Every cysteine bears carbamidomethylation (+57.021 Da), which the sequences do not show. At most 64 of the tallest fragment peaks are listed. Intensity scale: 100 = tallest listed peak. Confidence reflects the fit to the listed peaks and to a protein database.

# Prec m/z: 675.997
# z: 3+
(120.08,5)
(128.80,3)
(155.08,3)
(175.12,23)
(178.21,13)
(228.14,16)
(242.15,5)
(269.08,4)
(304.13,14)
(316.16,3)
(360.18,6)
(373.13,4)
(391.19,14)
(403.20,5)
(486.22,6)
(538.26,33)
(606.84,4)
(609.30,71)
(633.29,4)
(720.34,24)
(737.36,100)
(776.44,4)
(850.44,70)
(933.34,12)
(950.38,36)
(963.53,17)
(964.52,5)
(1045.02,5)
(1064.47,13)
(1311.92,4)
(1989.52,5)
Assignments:
175.12 → y1
391.19 → y3
538.26 → y4
609.30 → y5
737.36 → y6
850.44 → y7
963.53 → y8
228.14 → b2
486.22 → b4
633.29 → b5
950.38 → b8
720.34 → y6-NH3
360.18 → y6-H2O++
933.34 → b8-NH3
242.15 → int(LQ)
373.13 → int(NEE)
120.08 → immonium F
Sequence: LNEEFDSDLLLQAFTDR, probability 0.99
Molecular formula: C89H136N22O32 | Monoisotopic mass: 2024.9691 Da | Cleavages seen: 11 of 16 | From protein: Large ribosomal subunit protein mL44 (LOC113503182, A0A7E5WL14) | Measured neutral mass: 2024.969 Da

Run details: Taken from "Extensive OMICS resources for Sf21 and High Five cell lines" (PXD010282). The study's record names Spodoptera frugiperda and Trichoplusia ni. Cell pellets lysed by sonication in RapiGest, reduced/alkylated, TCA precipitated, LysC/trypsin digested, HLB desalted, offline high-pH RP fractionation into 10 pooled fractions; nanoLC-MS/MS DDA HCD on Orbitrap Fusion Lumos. Experimental condition: strain: High Five; material: cells; extract: tryptic peptides, high pH reversed-phase prefractionated; method: MaxQuant Andromeda peak list, HCD FTMS. The protease used was trypsin. The peak lists were processed by MaxQuant, which moves fragments of known charge to their 1+ m/z.